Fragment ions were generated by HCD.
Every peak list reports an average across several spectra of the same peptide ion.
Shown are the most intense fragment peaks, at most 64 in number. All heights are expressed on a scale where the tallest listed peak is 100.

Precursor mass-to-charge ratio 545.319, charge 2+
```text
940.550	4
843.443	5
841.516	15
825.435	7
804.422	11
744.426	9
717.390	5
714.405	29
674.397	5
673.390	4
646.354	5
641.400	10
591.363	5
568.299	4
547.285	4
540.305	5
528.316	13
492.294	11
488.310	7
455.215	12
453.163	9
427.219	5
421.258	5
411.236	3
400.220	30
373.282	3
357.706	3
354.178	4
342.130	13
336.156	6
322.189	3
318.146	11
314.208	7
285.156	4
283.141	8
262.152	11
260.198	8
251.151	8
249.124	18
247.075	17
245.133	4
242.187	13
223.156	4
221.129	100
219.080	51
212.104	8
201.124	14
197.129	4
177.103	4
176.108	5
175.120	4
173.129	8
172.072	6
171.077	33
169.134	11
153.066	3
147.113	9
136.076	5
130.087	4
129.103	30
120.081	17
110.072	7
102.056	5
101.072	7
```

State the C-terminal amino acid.
The residue is valine (V).

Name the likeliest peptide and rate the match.
TFSIIKPNAV
P(correct): 0.99
Runners-up: none close

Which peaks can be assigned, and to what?
221.13 = a2; 400.22 = y4; 249.12 = b2; 120.08 = immonium F; 841.52 = y8; 528.32 = y5; 318.15 = b3-H2O; 641.40 = y6; 283.14 = internal PNA; 314.21 = internal SII; 336.16 = b3; 421.26 = y8++; 673.39 = b6-NH3; 285.16 = y3-H2O; 411.24 = internal KPNA

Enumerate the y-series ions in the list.
y4, y5, y6 and y8.

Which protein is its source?
Nucleoside diphosphate kinase (ndk, P0A763), residues 6 to 15.

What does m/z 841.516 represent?
mz=841.516; ion=y8; description=the last 8 residues (SIIKPNAV), charge 1+